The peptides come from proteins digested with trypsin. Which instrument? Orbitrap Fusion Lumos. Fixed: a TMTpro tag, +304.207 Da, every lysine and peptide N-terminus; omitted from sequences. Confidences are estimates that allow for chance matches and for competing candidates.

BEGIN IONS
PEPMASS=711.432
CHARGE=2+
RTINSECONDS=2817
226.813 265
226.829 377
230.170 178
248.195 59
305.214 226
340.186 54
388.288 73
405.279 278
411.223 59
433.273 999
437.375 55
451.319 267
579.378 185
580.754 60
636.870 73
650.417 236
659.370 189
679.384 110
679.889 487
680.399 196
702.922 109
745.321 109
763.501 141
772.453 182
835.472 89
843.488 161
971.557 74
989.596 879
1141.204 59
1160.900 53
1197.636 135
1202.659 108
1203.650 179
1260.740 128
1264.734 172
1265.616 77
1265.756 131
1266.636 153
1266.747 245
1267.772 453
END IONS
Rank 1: QPELAQK
ID confidence: very likely
Modifications: only the fixed ones | Theoretical neutral mass: 1420.8535 Da | Cleavages seen: 5 of 6 | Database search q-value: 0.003 | Measured neutral mass: 1420.849 Da
Ion assignments:
305.21  whole tag
340.19  internal-PEL
405.28  a1
411.22  internal-PELA
433.27  b1
451.32  y1
579.38  y2
650.42  y3
659.37  b3
702.92  p-NH3²⁺
763.50  y4
772.45  b4
843.49  b5
971.56  b6
989.60  y6